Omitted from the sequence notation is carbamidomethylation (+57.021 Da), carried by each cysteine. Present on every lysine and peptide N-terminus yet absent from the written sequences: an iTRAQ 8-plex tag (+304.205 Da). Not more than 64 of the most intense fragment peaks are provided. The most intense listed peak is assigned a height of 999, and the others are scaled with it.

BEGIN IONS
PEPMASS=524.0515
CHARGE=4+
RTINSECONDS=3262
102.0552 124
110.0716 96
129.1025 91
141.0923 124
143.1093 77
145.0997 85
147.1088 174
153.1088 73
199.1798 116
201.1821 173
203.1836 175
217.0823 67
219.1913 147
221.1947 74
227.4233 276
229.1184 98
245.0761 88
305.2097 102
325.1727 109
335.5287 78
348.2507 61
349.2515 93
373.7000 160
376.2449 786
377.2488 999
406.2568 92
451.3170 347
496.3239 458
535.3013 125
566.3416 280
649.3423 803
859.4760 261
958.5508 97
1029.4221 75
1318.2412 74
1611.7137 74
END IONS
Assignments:
- y1 +K, 451.32
- y2 +D, 566.34
- b1 +T, 406.26
- b2 +E, 535.30
- b3 +N, 649.34
- b5 +PL, 859.48
- b6 +V, 958.55
- imm E, 102.06
- whole tag, 305.21
ID: TENPLVLIDEVDK
Probability: 0.99
Competing matches: n/a
Matched intensity: 31%; Backbone bonds with an ion: 7 of 12; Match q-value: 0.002; Species: Capra hircus

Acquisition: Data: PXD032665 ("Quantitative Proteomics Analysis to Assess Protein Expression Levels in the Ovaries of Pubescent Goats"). The sample was sourced from Capra hircus. Recorded for this sample: strain: Anhui white goat; material: ovary; itraq mix: prepubertal and pubertal ovaries. Proteins were digested with trypsin. Spectra were acquired on Q Exactive HF.